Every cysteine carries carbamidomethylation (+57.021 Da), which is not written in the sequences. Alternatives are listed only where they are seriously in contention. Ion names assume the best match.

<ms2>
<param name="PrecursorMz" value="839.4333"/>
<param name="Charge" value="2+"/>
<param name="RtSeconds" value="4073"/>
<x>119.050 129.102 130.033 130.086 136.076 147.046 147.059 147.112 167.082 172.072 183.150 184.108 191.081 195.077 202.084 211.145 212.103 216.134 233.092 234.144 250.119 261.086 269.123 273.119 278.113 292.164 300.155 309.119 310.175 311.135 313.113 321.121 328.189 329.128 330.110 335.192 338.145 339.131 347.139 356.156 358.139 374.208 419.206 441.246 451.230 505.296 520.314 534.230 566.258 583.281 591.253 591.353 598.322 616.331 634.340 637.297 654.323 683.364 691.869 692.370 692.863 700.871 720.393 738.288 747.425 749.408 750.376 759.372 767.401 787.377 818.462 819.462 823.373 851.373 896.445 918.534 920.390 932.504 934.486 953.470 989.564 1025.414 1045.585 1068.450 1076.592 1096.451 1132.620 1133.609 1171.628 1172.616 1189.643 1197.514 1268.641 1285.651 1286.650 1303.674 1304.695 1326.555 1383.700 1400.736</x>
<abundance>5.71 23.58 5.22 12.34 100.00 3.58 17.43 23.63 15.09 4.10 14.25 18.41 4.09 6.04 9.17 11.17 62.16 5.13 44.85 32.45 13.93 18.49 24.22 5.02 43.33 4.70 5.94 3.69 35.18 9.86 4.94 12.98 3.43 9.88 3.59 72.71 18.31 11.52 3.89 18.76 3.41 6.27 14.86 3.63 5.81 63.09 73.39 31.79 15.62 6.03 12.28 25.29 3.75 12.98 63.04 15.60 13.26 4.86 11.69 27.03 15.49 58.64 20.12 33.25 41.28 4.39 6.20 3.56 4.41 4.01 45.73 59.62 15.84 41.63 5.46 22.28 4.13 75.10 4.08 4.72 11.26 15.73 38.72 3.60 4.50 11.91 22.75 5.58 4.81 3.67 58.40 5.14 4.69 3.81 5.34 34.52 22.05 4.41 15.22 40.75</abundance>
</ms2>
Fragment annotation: [(147.11, "y1 +K"), (234.14, "y2 +S"), (335.19, "y3 +T"), (505.30, "y5 +GI"), (634.34, "y6 +E"), (747.43, "y7 +I"), (818.46, "y8 +A"), (932.50, "y9 +N"), (1045.59, "y10 +L"), (1132.62, "y11 +S"), (1189.64, "y12 +G"), (1303.67, "y13 +N"), (1400.74, "y14 +P"), (700.87, "y14^2+"), (278.11, "b2 +YN"), (129.10, "y1-H2O"), (130.09, "y1-NH3"), (216.13, "y2-H2O"), (616.33, "y6-H2O"), (1171.63, "y12-H2O"), (1172.62, "y12-NH3"), (1286.65, "y13-NH3"), (1383.70, "y14-NH3"), (691.87, "y14-H2O^2+"), (261.09, "b2-NH3"), (358.14, "b3-NH3"), (250.12, "a2"), (172.07, "NG internal"), (184.11, "NP-CO internal"), (212.10, "NP internal"), (269.12, "PNG internal"), (300.16, "IEG internal"), (356.16, "PNGS internal"), (583.28, "PNGSLN internal"), (136.08, "immonium Y")]
Rank 1: YNPNGSLNAIEGITSK (prob. 90%)
Modified residues: none | Molecular formula: C72H116N20O26 | Monoisotopic mass: 1676.8370 Da | Precursor mass error: +9.0 ppm | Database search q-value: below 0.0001 | Protein: Phosphoribosylformylglycinamidine synthase (IGS65_007835, A0AAX1K1G7) | Protein's organism: Streptococcus mutans | Observed mass: 1676.852 Da

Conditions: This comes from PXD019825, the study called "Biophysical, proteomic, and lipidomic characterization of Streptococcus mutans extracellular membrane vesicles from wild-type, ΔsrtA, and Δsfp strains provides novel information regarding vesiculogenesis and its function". Sample origin: Streptococcus mutans serotype C. Sample details: material: cytoplasmic membrane; medium: Terleckyj defined medium; genotype: srtA deletion. Protease: trypsin. Instrument of acquisition: Q Exactive HF.